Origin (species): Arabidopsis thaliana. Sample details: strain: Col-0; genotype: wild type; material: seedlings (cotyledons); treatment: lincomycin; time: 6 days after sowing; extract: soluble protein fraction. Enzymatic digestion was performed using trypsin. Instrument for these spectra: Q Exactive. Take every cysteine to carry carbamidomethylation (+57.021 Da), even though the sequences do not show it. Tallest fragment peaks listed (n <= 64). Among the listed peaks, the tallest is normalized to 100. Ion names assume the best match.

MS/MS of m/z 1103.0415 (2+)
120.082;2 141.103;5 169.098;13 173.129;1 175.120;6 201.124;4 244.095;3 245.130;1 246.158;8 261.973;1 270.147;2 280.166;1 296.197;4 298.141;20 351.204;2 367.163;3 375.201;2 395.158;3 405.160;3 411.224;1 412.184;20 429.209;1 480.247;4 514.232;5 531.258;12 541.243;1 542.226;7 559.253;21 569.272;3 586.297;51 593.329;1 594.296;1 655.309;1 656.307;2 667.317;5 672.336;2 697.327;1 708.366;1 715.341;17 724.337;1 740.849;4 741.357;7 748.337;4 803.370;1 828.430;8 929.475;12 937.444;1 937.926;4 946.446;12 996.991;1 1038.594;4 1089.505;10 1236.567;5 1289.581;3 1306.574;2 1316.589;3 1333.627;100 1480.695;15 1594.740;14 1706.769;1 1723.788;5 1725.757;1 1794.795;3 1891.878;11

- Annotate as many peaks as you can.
  175.12	y1 +R
246.16	y2 +A
375.20	y3 +E
586.30	y5 +PN
715.34	y6 +E
828.43	y7 +I
929.48	y8 +T
1089.51	y9 +C
1236.57	y10 +F
1333.63	y11 +P
667.32	y11(2+)
1480.70	y12 +F
740.85	y12(2+)
1594.74	y13 +N
1723.79	y14 +E
1891.88	y16 +PA
946.45	y16(2+)
201.12	b2 +LS
569.27	y5-NH3
697.33	y6-H2O
1316.59	y11-NH3
1706.77	y14-NH3
937.44	y16-H2O(2+)
937.93	y16-NH3(2+)
296.20	b3-H2O
593.33	b6-H2O
708.37	b7-NH3
173.13	a2
141.10	internal-PA-CO
169.10	internal-PA
244.10	internal-EN
245.13	internal-FP
298.14	internal-PAE
405.16	internal-PFC
411.22	internal-IPAE
412.18	internal-PAEN
559.25	internal-PAENF
656.31	internal-PAENFP
748.34	internal-PFCTIE
120.08	imm(F)

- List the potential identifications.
  LSIPAENFPFCTIEPNEAR
Reliability: 99%

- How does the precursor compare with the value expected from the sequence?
  m/z (calc) = 1103.0359; error = +5.1 ppm.

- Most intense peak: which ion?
  For m/z 1333.627, the assignment is y11: the last 11 residues (PFCTIEPNEAR), charge 1+.